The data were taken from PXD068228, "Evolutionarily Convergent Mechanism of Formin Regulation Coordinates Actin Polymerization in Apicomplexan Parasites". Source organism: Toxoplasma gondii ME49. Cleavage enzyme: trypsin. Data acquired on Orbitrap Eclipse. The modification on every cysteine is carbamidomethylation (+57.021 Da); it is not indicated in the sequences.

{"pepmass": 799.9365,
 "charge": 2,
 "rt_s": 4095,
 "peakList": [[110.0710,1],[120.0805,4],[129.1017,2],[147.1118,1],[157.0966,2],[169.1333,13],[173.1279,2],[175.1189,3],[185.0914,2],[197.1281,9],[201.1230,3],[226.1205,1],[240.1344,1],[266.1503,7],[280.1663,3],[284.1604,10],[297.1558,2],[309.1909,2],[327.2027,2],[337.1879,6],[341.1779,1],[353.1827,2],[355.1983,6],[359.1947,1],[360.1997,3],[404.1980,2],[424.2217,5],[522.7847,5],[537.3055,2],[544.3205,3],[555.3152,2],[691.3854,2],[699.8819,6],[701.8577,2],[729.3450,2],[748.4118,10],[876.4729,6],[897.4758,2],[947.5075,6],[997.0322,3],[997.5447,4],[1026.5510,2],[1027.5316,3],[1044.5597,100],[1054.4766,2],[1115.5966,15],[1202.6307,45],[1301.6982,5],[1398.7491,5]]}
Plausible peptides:
- LSPVSAPAQGFALGQR [0.99]
Modified residues: none; Formula: C71H115N21O21; Share of listed intensity explained: 87%; Bonds covered: 12 of 15; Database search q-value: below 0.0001; Source protein: Uncharacterized protein (TGME49_201140, S8F9Q8); Protein positions: 313-328; Measured neutral mass: 1597.858 Da; Order not shown by the fragments: L1-S2, A12-L13, G14-Q15
Matched peaks: 1044.5597 y10; 1202.6307 y12; 1115.5966 y11; 169.1333 int PV-CO; 284.1604 int SPV; 748.4118 y7; 197.1281 int PV; 266.1503 int SPV-H2O; 699.8819 y14++; 355.1983 int PVSA; 947.5075 y9; 876.4729 y8; 1301.6982 y13; 1398.7491 y14; 522.7847 y10++; 120.0805 immonium F; 1027.5316 y10-NH3; 280.1663 b3-H2O; 201.1230 b2; 175.1189 y1; 360.1997 y3; 544.3205 y5; 537.3055 b6-H2O; 297.1558 int PAQ; 555.3152 b6; 173.1279 a2; 185.0914 int SP; 691.3854 y6; 157.0966 int SP-CO; 240.1344 int APA